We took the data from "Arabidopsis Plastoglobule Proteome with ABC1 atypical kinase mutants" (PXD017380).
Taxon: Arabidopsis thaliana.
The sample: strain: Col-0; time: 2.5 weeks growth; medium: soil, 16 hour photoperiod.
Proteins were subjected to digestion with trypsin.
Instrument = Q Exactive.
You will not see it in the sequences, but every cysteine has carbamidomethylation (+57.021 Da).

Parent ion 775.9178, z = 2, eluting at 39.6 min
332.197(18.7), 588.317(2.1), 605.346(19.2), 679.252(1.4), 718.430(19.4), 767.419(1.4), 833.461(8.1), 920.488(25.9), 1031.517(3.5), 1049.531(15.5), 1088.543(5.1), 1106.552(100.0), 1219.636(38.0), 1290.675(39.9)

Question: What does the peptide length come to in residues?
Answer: Its length is 14 residues.

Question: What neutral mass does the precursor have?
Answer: Evaluating 2 × (m/z − 1.00728) gives 1549.821 Da.

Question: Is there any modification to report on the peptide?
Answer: No modifications to list.

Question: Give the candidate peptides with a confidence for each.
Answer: LFALGESDLPYAVR
Estimated probability: 0.99

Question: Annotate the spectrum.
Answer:
y5: 605.346
y6: 718.430
y7: 833.461
y8: 920.488
y9: 1049.531
y10: 1106.552
y11: 1219.636
y12: 1290.675
b3: 332.197
y5-NH3: 588.317
y9-H2O: 1031.517
y10-H2O: 1088.543

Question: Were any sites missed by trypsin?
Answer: No, none.

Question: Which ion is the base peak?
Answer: The ion at m/z 1106.552 is y10, corresponding to the last 10 residues (GESDLPYAVR), charge 1+.